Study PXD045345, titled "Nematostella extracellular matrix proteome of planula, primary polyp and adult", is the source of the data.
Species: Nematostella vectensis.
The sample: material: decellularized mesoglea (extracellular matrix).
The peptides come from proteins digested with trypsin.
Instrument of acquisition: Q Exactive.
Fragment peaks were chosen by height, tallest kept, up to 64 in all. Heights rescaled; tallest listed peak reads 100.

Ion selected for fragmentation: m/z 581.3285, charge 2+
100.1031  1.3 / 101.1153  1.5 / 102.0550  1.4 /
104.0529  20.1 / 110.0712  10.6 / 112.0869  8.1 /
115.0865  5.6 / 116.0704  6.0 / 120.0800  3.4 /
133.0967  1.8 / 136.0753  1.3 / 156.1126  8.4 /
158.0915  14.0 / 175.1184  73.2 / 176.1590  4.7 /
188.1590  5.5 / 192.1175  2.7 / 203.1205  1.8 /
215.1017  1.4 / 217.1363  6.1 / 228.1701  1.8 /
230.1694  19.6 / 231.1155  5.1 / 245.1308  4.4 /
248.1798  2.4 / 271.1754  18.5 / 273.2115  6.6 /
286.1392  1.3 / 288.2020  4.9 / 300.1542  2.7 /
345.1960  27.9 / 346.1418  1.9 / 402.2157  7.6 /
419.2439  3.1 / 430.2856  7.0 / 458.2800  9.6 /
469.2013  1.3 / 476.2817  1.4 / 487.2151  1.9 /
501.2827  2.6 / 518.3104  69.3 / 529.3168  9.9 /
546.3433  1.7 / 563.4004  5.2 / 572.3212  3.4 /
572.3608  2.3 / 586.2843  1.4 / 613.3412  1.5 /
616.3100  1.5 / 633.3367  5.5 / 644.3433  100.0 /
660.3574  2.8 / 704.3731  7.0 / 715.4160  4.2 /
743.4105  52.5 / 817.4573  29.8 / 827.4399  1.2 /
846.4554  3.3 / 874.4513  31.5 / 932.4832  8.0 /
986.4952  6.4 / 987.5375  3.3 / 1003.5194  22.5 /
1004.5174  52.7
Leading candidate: (tmt)-DLADVMLR (0.99)
Monoisotopic mass: 1160.6426 Da; Precursor error: -0.2 ppm; Explained intensity: 76%; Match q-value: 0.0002; Measured neutral mass: 1160.642 Da; Order not shown by the fragments: none
Peak labels: 175.1184 [y1 +R]; 288.2020 [y2 +L]; 419.2439 [y3 +M]; 518.3104 [y4 +V]; 633.3367 [y5 +D]; 704.3731 [y6 +A]; 817.4573 [y7 +L]; 345.1960 [b1 +(tmt)-D]; 458.2800 [b2 +L]; 529.3168 [b3 +A]; 644.3433 [b4 +D]; 743.4105 [b5 +V]; 874.4513 [b6 +M]; 987.5375 [b7 +L]; 158.0915 [y1-NH3]; 271.1754 [y2-NH3]; 402.2157 [y3-NH3]; 501.2827 [y4-NH3]; 616.3100 [y5-NH3]; 430.2856 [a2]; 715.4160 [a5]; 846.4554 [a6]; 572.3212 [precursor-H2O^2]; 203.1205 [internal VM-CO]; 215.1017 [internal DV]; 217.1363 [internal ML-CO]; 231.1155 [internal VM]; 245.1308 [internal ML]; 286.1392 [internal ADV]; 300.1542 [internal LAD]; 346.1418 [internal DVM]; 104.0529 [immonium M]; 112.0869 [immonium R-NH3]; 230.1694 [cleaved tag]